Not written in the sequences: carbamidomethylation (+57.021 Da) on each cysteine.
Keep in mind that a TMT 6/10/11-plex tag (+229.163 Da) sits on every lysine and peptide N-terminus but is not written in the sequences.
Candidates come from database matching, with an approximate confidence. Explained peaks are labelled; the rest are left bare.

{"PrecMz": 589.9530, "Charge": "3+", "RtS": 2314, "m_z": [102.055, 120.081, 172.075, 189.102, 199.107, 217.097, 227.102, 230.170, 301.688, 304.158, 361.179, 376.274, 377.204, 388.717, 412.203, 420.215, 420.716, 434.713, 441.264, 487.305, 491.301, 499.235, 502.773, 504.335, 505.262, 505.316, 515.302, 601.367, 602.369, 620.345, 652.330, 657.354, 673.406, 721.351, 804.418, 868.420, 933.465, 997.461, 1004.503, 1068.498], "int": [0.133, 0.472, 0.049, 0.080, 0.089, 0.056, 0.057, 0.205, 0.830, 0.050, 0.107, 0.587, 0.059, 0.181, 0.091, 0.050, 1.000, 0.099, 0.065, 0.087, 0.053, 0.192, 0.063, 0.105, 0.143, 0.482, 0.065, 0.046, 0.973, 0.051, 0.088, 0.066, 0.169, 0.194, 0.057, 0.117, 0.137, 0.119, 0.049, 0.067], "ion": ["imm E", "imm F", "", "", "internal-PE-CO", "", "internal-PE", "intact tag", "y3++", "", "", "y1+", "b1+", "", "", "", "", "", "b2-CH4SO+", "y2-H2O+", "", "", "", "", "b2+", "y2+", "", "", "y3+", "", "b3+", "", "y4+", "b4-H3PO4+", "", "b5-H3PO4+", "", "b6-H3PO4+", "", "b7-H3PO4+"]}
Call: M[Oxidation]QFS[Phospho]FEAPEK
Match confidence: confident
Competing matches: none in contention
Elemental formula: C71[13C]8H121N14[15N]2O25PS; Calculated monoisotopic mass: 1766.8356 Da; Error: +0.9 ppm; Explained intensity: 65%; Cleavages seen: 7 of 9; Protein match: IQ motif and Sec7 domain ArfGEF 1a isoform 1 (iqsec1a, A0AB13A8W6); Residues: 273-282; Precursor neutral mass: 1766.837 Da; Order taken from the database: S4-E6

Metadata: Species: Danio rerio. Experimental condition: material: liver; extract: IMAC phosphopeptide enrichment; tmt mix: wild type and elovl6 knockout livers. The digestion used trypsin. The instrument in this experiment was Q Exactive Plus; ions were fragmented by HCD.